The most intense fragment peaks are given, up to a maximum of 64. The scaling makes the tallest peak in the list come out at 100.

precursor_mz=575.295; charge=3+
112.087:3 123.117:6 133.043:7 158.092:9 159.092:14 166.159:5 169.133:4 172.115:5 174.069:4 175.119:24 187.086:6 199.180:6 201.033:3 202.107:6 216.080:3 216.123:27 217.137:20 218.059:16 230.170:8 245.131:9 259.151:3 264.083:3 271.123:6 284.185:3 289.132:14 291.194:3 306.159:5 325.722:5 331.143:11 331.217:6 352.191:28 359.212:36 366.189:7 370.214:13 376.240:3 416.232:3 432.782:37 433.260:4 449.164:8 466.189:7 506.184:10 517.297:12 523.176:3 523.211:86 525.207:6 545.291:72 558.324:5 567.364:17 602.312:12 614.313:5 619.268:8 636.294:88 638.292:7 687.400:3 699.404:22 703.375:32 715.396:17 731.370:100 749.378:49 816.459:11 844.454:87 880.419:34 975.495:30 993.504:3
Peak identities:
* 175.119 = y1
* 306.159 = y2
* 466.189 = y3
* 523.211 = y4
* 636.294 = y5
* 749.378 = y6
* 880.419 = y7
* 993.504 = y8
* 359.212 = b1
* 545.291 = b2
* 731.370 = b3
* 844.454 = b4
* 975.495 = b5
* 158.092 = y1-NH3
* 289.132 = y2-NH3
* 449.164 = y3-NH3
* 506.184 = y4-NH3
* 619.268 = y5-NH3
* 331.217 = a1
* 517.297 = a2
* 703.375 = a3
* 816.459 = a4
* 217.137 = int(LM-CO)
* 218.059 = int(GC(cam))
* 245.131 = int(LM)
* 331.143 = int(LGC(cam))
* 112.087 = R-NH3 immonium
* 133.043 = C(cam) immonium
* 159.092 = W immonium
* 230.170 = whole tag
Rank 1: (tmt)-EWWLMILGC(cam)MR [confident]
Mods: a TMT 6/10/11-plex tag on the N-terminus and carbamidomethylation on C9 | Calculated monoisotopic mass: 1722.8611 Da | Matched intensity: 74% | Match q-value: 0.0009 | Neutral mass: 1722.863 Da | Stretches of unproven order: none

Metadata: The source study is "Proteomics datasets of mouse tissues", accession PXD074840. The material is from Mus musculus. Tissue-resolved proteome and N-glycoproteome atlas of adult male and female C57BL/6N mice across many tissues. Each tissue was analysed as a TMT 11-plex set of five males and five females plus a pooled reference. Tissue lysis in RIPA, acetone precipitation, trypsin digestion, TMT11plex labelling, ZIC-HILIC glycopeptide enrichment; Vanquish Neo nanoLC, Orbitrap Exploris 240, DDA stepped HCD. Peptides were produced with trypsin as the protease. Mass spectrometer Orbitrap Exploris 240, fragmentation HCD.